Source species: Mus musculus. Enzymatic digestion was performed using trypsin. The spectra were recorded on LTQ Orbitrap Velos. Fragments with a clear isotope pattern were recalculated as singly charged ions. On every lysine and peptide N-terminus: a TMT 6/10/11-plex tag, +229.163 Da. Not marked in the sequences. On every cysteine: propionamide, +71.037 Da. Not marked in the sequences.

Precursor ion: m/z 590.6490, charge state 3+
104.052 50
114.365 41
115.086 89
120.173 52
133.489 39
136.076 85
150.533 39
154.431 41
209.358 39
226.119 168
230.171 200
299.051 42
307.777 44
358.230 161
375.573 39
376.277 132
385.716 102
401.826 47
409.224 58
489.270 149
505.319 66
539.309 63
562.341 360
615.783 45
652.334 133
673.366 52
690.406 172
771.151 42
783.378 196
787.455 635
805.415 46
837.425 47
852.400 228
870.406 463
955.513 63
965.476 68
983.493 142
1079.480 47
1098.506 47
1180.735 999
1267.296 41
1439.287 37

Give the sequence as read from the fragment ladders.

Precursor m/z = 590.6490, charge = 3+, neutral mass = 1768.925 Da.

y series from the C-terminal end, starting value H2O + H+ (19.018):
y1 376.277: +357.259 = K(+229.16)
y2 505.319: +129.042 = E
y3 562.341: +57.022 = G
y4 690.406: +128.065 = Q
y5 787.455: +97.049 = P
Mass difference, last y ion to MH+: 982.48 = an unassigned stretch

b series from the N-terminal end, starting value H+ (1.007):
b1 358.230: +357.223 = Q with the terminal +229.16
b2 489.270: +131.040 = M
b3 652.334: +163.064 = Y
b4 783.378: +131.044 = M
b5 870.406: +87.028 = S
b6 983.493: +113.087 = L/I

We match the spectrum to QMYMSLPQGEK, calculated mass 1768.926 Da. The ladders do not distinguish L from I.

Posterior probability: 99%
Interpreted peaks: 376.277 [y1]; 505.319 [y2]; 562.341 [y3]; 690.406 [y4]; 787.455 [y5]; 358.230 [b1]; 489.270 [b2]; 652.334 [b3]; 783.378 [b4]; 870.406 [b5]; 983.493 [b6]; 385.716 [y5-17^2]; 852.400 [b5-18]; 965.476 [b6-18]; 226.119 [internal PQ]; 104.052 [immonium M]; 136.076 [immonium Y]; 230.171 [intact tag]